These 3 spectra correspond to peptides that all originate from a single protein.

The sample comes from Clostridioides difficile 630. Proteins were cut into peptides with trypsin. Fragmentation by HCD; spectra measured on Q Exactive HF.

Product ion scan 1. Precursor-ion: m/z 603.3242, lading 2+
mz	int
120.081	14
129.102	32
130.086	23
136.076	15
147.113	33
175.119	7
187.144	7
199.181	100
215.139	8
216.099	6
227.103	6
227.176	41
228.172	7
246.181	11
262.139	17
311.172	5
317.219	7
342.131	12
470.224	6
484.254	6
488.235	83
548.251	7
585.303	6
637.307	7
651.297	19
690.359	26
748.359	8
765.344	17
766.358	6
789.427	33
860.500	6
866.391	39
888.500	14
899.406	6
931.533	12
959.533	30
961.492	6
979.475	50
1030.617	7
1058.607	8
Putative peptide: LIITNYPEDK
Reliability: secure
Peaks accounted for:
199.181 → a2+
488.235 → y4+
979.475 → y8+
227.176 → b2+
866.391 → y7+
147.113 → y1+
129.102 → y1-H2O+
130.086 → y1-NH3+
651.297 → y5+
262.139 → y2+
765.344 → y6+
136.076 → Y immonium
342.131 → int. PED
215.139 → int. IT
187.144 → int. IT-CO
470.224 → y4-H2O+
216.099 → int. TN
227.103 → int. PE
Likely also present: LRGTFDVVAVK/2 at m/z 602.86, with y2+ 246.181, y3+ 317.219, b6+ 690.359, b7+ 789.427, b8+ 888.500, b9+ 959.533, b10+ 1058.607

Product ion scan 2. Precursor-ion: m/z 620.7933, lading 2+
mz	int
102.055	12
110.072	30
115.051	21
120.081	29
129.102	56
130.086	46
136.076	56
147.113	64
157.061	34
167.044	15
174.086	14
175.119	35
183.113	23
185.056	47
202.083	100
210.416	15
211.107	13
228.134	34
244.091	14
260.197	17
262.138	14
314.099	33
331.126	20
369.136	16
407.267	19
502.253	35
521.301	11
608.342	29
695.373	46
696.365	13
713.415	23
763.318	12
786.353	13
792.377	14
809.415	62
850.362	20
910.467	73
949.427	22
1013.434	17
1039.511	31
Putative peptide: SNETNSSNFIK
Reliability: secure
Peaks accounted for:
202.083 → b2+
910.467 → y8+
147.113 → y1+
809.415 → y7+
129.102 → y1-H2O+
185.056 → b2-NH3+
695.373 → y6+
130.086 → y1-NH3+
314.099 → b3-NH3+
1039.511 → y9+
120.081 → F immonium
608.342 → y5+
331.126 → b3+
407.267 → y3+
260.197 → y2+
174.086 → a2+
244.091 → int. NE
102.055 → E immonium

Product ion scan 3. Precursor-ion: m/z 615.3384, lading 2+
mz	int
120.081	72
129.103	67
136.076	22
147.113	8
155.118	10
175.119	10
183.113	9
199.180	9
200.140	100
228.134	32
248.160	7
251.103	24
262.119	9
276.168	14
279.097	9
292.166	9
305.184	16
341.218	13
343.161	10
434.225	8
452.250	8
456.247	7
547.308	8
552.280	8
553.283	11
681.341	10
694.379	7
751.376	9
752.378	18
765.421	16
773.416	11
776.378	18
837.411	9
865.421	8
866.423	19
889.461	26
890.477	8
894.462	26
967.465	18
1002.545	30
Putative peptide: NIIINDLETGK
Reliability: secure
Peaks accounted for:
200.140 → a2+
129.103 → y1-H2O+
228.134 → b2+
1002.545 → y9+
889.461 → y8+
776.378 → y7+
305.184 → y3+
341.218 → b3+
343.161 → int. IND
434.225 → y4+
147.113 → y1+
547.308 → y5+
456.247 → int. IIND

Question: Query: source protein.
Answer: Glutamine--tRNA ligase (glnS, Q188C8).

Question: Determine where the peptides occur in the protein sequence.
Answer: SNETNSSNFIK (2-12), NIIINDLETGK (13-23), LIITNYPEDK (350-359).

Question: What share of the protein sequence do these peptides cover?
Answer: Together they cover 32 out of 554 residues (6%).